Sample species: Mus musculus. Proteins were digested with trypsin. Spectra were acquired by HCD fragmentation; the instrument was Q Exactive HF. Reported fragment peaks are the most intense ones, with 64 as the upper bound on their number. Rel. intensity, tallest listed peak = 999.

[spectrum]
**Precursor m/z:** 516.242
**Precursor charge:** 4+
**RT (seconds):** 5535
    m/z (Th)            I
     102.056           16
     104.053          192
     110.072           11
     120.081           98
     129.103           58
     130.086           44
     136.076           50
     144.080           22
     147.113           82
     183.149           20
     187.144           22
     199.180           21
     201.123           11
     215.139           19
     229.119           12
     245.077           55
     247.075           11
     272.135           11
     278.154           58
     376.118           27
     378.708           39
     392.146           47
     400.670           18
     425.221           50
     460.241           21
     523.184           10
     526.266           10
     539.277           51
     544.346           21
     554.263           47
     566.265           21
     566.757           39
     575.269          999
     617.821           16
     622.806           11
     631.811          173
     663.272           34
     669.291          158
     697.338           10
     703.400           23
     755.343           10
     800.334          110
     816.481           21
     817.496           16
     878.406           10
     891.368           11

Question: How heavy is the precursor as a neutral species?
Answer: Applying (m/z − 1.00728) × 4 yields 2060.939 Da.

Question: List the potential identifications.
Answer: RDRSQLYDDLMDEFMK
Certainty: 0.99
Alternatives: none

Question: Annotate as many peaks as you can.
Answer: y1 at 147.113, y2 at 278.154, y3 at 425.221, y4 at 554.263, y5 at 669.291, y6 at 800.334, y6^2+ at 400.670, b2 at 272.135, b6^2+ at 378.708, b7^2+ at 460.241, b9^2+ at 575.269, b10^2+ at 631.811, b11^2+ at 697.338, y1-H2O at 129.103, y1-NH3 at 130.086, b9-H2O^2+ at 566.265, b9-NH3^2+ at 566.757, b10-H2O^2+ at 622.806, int DL-CO at 201.123, int DL at 229.119, int DE at 245.077, int MD at 247.075, int MDE at 376.118, int DEF at 392.146, int MDEF at 523.184, E immonium at 102.056, M immonium at 104.053, F immonium at 120.081, Y immonium at 136.076

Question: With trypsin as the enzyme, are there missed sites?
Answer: Count: 2. Location: after R1 and R3.

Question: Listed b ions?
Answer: b2, b6, b7, b9, b10 and b11.

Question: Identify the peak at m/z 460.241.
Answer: m/z 460.241 corresponds to b7^2+, i.e. the first 7 residues (RDRSQLY), charge 2+.